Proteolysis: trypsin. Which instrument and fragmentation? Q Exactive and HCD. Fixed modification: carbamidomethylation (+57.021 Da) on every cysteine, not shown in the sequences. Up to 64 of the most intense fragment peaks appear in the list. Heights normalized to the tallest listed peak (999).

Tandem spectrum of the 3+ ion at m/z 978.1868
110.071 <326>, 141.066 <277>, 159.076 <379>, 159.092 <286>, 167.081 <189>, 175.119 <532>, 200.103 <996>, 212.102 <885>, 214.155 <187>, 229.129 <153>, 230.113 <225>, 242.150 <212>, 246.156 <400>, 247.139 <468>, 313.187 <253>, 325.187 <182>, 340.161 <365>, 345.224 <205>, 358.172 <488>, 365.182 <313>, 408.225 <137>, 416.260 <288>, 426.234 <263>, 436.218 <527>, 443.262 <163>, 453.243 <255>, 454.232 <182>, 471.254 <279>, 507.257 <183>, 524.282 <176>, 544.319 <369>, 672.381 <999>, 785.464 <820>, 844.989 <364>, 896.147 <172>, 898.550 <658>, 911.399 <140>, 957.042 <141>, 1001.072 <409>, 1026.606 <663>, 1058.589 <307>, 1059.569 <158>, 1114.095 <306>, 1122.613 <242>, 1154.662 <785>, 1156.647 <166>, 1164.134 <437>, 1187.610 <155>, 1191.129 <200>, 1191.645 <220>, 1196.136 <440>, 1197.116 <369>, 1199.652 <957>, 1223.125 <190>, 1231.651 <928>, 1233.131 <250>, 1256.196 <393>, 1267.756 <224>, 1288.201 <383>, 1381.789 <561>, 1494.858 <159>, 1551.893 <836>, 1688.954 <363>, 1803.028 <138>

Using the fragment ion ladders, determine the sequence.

From precursor m/z 978.1868 and charge 3+, the neutral mass comes to 2931.539 Da.

The y-ion series, read from the C-terminus, with a start of 19.018 (water plus a proton):
y1 175.119: +156.101 = R
y2 246.156: +71.037 = A
y3 345.224: +99.068 = V
y4 416.260: +71.036 = A
y5 544.319: +128.059 = Q
y6 672.381: +128.062 = Q
y7 785.464: +113.083 = L/I
y8 898.550: +113.086 = L/I
y9 1026.606: +128.056 = Q
y10 1154.662: +128.056 = Q
y11 1267.756: +113.094 = L/I
y12 1381.789: +114.033 = N
y13 1494.858: +113.069 = L/I
y14 1551.893: +57.035 = G
y15 1688.954: +137.061 = H
Intact peptide (MH+) less the final y ion: 1243.59 = a stretch of undetermined residues

Beginning at a proton (1.007), read the b ions from the N-terminus:
b2 159.076: +158.069 = a mass that would fit A + S, or G + T
b3 230.113: +71.037 = A
b4 358.172: +128.059 = Q
b5 471.254: +113.082 = L/I

Across the two ladders, b 471.254 to the complement of y 1688.954: 773.35 = a stretch of undetermined residues

Result: {158.069}AQL{773.35}HGLNLQQLLQQAVAR, incomplete where a mass is shown. L is written for L/I.

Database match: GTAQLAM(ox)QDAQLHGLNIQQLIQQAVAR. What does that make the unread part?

158.069: GT, 158.069 by calculation
773.35: AM(ox)QDAQL, 773.338 by calculation
Calculated mass 2931.535 Da; observed 2931.539 Da.

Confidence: almost certain
Annotation:
y1: 175.119
y2: 246.156
y3: 345.224
y4: 416.260
y5: 544.319
y6: 672.381
y7: 785.464
y8: 898.550
y9: 1026.606
y10: 1154.662
y11: 1267.756
y12: 1381.789
y13: 1494.858
y14: 1551.893
y15: 1688.954
y15(2+): 844.989
y18(2+): 1001.072
y19(2+): 1058.589
y20(2+): 1122.613
y21(2+): 1196.136
y22(2+): 1231.651
y23(2+): 1288.201
b2: 159.076
b3: 230.113
b4: 358.172
b5: 471.254
y2-NH3: 229.129
y17-NH3(2+): 957.042
y20-NH3(2+): 1114.095
y21-CH4SO(2+): 1164.134
y21-NH3(2+): 1187.610
y22-CH4SO(2+): 1199.652
y22-NH3(2+): 1223.125
y23-CH4SO(2+): 1256.196
b2-H2O: 141.066
b3-H2O: 212.102
b4-H2O: 340.161
b5-H2O: 453.243
b5-NH3: 454.232
b6-H2O: 524.282
a5: 443.262
int AQ: 200.103
int QL-CO: 214.155
int QL: 242.150
int AQL: 313.187
H immonium: 110.071